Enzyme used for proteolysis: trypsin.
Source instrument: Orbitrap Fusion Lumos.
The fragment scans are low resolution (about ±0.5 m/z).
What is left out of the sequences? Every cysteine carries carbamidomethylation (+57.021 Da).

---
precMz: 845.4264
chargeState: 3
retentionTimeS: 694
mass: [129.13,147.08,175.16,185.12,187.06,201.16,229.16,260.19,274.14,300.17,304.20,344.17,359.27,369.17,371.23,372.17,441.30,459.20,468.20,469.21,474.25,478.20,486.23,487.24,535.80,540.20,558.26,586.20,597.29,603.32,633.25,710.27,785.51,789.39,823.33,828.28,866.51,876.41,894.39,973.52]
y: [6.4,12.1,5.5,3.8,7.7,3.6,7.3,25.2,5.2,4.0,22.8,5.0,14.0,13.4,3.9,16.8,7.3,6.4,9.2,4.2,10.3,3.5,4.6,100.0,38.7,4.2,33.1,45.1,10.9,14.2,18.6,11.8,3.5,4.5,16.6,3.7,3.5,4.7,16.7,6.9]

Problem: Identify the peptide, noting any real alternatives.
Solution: DESHQILALSEGLAPPSGEPHPPR
Match probability: 99%

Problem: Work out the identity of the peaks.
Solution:
ion	m/z
y1	175.16
y3^2+	185.12
a3	304.20
y3	369.17
y9^2+	487.24
y10^2+	535.80
y5-17	586.20
b5	597.29
y5	603.32
b6	710.27
y7	789.39
b7	823.33
a8	866.51
b8	894.39
y9	973.52

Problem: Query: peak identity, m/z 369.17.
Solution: The ion y3 gives the peak at m/z 369.17; it corresponds to the last 3 residues (PPR), charge 1+.

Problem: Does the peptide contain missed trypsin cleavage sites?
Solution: No site was missed.

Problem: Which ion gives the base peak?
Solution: m/z 487.24 represents y9^2+, namely the last 9 residues (PSGEPHPPR), charge 2+.